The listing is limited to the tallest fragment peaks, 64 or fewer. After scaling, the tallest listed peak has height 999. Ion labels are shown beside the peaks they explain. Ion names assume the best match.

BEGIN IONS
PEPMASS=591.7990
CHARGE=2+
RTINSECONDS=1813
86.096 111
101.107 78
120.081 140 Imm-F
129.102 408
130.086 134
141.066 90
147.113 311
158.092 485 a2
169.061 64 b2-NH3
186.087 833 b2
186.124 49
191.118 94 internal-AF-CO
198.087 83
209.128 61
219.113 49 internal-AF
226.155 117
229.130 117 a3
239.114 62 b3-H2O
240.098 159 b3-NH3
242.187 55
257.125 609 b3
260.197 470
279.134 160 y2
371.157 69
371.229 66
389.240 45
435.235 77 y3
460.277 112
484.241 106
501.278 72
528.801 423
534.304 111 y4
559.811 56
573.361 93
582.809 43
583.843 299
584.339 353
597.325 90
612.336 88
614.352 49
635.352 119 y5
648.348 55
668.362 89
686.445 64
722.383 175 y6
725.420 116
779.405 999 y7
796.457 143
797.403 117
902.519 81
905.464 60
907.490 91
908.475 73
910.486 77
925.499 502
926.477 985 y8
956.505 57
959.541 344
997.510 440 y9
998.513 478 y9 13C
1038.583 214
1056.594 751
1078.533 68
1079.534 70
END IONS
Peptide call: NAAFGSTVRPY, probability 99%
Modified residues: none
Calculated mass: 1181.5829 Da
Precursor mass error: +0.4 ppm
Share of listed intensity explained: 47%
Bond coverage: 8 of 10
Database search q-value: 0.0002
Residues whose order the peaks leave open: N1-A2, P10-Y11

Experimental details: Species sampled: Prevotella intermedia ATCC 25611 = DSM 20706. Conditions of this sample: strain: ATCC 25611. Proteolysis was carried out with trypsin. MS used: Orbitrap Fusion Lumos.